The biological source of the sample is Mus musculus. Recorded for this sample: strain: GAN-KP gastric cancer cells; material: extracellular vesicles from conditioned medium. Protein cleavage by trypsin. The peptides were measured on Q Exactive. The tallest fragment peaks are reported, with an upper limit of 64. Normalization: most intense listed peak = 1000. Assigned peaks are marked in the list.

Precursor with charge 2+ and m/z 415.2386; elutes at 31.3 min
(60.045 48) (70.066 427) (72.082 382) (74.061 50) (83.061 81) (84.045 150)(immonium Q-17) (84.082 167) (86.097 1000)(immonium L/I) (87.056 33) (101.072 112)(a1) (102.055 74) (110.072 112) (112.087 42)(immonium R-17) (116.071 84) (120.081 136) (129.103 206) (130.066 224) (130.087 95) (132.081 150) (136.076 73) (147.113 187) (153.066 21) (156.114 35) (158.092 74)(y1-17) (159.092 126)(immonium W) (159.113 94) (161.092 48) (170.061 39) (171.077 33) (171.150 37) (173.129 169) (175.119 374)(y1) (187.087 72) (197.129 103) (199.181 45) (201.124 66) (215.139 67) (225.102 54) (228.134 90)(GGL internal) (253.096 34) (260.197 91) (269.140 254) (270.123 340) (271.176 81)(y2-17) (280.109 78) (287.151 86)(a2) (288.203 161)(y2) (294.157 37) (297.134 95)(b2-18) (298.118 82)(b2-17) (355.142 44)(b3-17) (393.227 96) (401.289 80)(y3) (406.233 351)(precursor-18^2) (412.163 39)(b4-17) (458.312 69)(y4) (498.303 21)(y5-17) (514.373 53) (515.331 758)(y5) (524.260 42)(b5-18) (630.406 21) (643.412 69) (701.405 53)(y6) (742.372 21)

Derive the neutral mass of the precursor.
828.463 Da = 2 × (m/z − 1.00728).

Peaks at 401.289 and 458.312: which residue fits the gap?
With a residue mass of 57.021, glycine (G) matches the gap of 57.023.

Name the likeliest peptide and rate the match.
QWGGLLR
Conf.: confident

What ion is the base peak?
Ion: immonium L/I. m/z: 86.097. Corresponds to the immonium ion of leucine or isoleucine.

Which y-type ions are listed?
y1, y2, y3, y4, y5 and y6.

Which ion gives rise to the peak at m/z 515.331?
The identity of the m/z 515.331 peak is y5: the last 5 residues (GGLLR), charge 1+.